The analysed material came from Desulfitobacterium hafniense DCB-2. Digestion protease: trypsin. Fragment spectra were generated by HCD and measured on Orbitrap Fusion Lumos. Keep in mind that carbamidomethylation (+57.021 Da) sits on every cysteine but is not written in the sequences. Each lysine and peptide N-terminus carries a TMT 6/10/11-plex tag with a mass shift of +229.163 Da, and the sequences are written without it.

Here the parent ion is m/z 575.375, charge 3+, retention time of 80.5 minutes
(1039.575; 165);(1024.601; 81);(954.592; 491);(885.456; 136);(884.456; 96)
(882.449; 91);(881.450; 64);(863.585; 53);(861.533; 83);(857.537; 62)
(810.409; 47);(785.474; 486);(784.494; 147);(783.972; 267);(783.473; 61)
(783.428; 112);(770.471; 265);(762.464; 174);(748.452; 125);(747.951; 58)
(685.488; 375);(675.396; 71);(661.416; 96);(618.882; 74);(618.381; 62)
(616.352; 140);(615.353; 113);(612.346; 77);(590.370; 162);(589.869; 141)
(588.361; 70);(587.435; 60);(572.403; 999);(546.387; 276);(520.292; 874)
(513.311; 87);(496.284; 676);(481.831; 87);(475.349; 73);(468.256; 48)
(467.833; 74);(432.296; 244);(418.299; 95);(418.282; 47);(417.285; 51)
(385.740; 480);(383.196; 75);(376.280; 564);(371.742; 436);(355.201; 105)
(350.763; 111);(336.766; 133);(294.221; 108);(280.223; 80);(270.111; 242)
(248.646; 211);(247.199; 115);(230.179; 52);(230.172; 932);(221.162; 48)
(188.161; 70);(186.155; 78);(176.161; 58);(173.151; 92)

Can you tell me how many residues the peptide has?
The peptide has 9 residues.

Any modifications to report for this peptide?
Negative.

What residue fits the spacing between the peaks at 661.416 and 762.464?
Between the peaks lies a gap of 101.048, matching threonine (T), for which the residue mass is 101.048.

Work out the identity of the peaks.
376.280	y1 +K
546.387	y3 +GL
661.416	y4 +D
762.464	y5 +T
861.533	y6 +V
1024.601	y7 +Y
587.435	b1 +K
294.221	b1++
350.763	b2++ +I
863.585	b3 +Y
432.296	b3++
481.831	b4++ +V
589.869	b6++ +TD
618.381	b7++ +G
230.172	cleaved tag
590.370	b6++ 13C
618.882	b7++ 13C

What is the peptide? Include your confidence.
KIYVTDGLK (confidence 0.99)

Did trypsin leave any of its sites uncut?
The peptide has 1, after K1.